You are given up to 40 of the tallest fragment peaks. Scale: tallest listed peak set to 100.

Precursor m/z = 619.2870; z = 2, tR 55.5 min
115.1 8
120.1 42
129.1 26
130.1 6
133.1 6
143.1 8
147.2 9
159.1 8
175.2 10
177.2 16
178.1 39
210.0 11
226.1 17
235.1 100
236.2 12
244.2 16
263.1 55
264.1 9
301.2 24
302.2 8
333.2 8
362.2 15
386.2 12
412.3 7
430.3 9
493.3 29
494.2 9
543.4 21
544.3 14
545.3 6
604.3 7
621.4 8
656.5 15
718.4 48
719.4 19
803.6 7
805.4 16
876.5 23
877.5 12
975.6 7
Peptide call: DFVASPQC[Carbamidomethyl]WK
Confidence: 99%
Could also be: none close
Error: -0.2 ppm
Explained intensity: 61%
Backbone bonds with an ion: 8 of 9
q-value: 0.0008
Residues the ladder does not order: D1-F2
Annotation: 120.1 -> imm F, 129.1 -> y1-H2O, 147.2 -> y1, 159.1 -> imm W, 235.1 -> a2, 263.1 -> b2, 333.2 -> y2, 362.2 -> b3, 493.3 -> y3, 494.2 -> y3 isotope, 604.3 -> y4-NH3, 621.4 -> y4, 718.4 -> y5, 719.4 -> y5 isotope, 805.4 -> y6, 876.5 -> y7, 877.5 -> y7 isotope, 975.6 -> y8

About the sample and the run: The enzyme used for digestion was trypsin. Fragmentation method: HCD. Fragment m/z values are accurate only to about 0.5.